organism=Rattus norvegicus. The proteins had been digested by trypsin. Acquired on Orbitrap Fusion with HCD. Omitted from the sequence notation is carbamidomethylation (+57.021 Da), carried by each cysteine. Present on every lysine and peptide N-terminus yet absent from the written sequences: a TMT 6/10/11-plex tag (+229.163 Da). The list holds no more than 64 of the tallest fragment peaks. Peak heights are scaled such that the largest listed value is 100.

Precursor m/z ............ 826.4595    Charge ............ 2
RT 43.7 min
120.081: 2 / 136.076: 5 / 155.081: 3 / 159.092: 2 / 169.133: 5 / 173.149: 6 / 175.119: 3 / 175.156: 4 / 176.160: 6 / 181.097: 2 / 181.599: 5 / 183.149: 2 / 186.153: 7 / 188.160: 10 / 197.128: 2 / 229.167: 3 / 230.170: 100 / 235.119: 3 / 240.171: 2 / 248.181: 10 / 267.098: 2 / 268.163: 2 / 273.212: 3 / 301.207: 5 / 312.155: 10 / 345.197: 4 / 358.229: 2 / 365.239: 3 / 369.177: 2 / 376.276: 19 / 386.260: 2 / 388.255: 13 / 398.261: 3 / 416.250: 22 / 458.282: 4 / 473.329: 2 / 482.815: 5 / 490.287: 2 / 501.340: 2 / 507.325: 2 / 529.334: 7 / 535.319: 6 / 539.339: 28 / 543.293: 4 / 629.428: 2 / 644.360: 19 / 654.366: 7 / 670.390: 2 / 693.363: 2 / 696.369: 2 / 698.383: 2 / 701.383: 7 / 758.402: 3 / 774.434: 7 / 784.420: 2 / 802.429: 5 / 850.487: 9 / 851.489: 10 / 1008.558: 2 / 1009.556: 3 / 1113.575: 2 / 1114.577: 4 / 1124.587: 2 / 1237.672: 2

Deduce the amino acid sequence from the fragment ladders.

The precursor has m/z 826.4595 and charge 2+, which gives a neutral mass of 1650.904 Da.

y ladder as read from the C-terminus, with water plus a proton (19.018) as the base:
y1 376.276: +357.258 = K(+229.16)
y2 539.339: +163.063 = Y
y3 654.366: +115.027 = D
y5 850.487: +196.121 = possibly P + V
y7 1008.558: +158.071 = possibly A + S, or G + T
The whole peptide (MH+) lies 643.35 above the last y ion, matching unidentified residues

b series, N-terminal end first, starting from the mass of a proton (1.007):
b1 416.250: +415.243 = W with the terminal +229.16
b2 529.334: +113.084 = L/I
b3 644.360: +115.026 = D
b4 701.383: +57.023 = G
b5 802.429: +101.046 = T
b(n) 1113.575: +311.146 = unidentified residues
From the last b ion to the whole peptide (MH+ - H2O): 520.33 = possibly K(+229.16) + Y

The steps fix WLDGT[196.121]DYK, where a mass stands for residues that they leave open. L = Leu or Ile.

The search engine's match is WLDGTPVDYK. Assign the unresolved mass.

PV accounts for the 196.121 gap (calc. 196.121).
The peptide's calculated mass is 1650.902 Da.

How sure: very strong
Peaks accounted for: 376.276 is y1 | 539.339 is y2 | 654.366 is y3 | 850.487 is y5 | 1008.558 is y7 | 416.250 is b1 | 529.334 is b2 | 644.360 is b3 | 701.383 is b4 | 802.429 is b5 | 1113.575 is b8 | 784.420 is b5-H2O | 388.255 is a1 | 501.340 is a2 | 774.434 is a5 | 312.155 is PVD internal | 136.076 is Imm-Y | 159.092 is Imm-W | 230.170 is cleaved tag